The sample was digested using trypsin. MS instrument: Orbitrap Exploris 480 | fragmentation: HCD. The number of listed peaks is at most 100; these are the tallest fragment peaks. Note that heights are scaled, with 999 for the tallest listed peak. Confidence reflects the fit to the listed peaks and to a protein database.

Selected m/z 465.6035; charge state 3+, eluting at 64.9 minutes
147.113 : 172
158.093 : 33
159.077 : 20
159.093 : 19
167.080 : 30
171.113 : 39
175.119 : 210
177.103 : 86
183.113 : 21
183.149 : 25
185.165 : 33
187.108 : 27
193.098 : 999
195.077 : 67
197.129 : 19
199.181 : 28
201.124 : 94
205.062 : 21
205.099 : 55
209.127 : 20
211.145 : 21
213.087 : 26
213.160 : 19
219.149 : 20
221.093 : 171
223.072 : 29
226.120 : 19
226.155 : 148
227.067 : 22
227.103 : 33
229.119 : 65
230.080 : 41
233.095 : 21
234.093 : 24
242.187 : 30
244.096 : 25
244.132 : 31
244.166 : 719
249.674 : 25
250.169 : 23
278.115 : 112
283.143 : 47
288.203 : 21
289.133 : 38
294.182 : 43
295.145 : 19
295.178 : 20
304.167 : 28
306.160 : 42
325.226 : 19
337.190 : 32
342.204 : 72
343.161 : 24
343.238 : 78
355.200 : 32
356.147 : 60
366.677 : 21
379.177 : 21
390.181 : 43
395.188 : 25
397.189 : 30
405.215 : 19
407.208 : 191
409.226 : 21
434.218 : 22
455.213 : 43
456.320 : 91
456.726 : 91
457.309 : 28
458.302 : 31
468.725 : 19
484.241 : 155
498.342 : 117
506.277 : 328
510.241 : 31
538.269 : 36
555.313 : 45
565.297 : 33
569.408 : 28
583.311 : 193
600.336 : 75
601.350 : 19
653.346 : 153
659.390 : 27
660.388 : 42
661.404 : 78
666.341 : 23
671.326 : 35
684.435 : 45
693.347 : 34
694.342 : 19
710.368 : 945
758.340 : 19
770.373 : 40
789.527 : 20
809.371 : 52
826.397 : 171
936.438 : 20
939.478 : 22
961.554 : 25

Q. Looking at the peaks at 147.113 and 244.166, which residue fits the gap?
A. The two peaks differ by 97.053; this matches proline (P), residue mass 97.053.

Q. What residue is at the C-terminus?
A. Lysine, K.

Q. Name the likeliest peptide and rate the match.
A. KPEEVQDILVPK - 99%

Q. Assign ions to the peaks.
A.
mz,ion
147.113,y1
209.127,b2-NH3
226.155,b2
244.166,y2
325.226,y3-H2O
337.190,b3-H2O
342.204,internal DIL
343.161,internal VQD
343.238,y3
355.200,b3
356.147,internal PEE
455.213,internal PEEV
456.320,y4
484.241,b4
555.313,a5
565.297,b5-H2O
569.408,y5
583.311,b5
684.435,y6
694.342,b6-NH3
809.371,b7-NH3
826.397,b7
939.478,b8
Further peaks fit a co-eluting peptide: GYGFVTMR (2+), giving y1 175.119, b2 221.093, b3 278.115, y2 306.160, y3 407.208, y4 506.277, y5 653.346, y6 710.368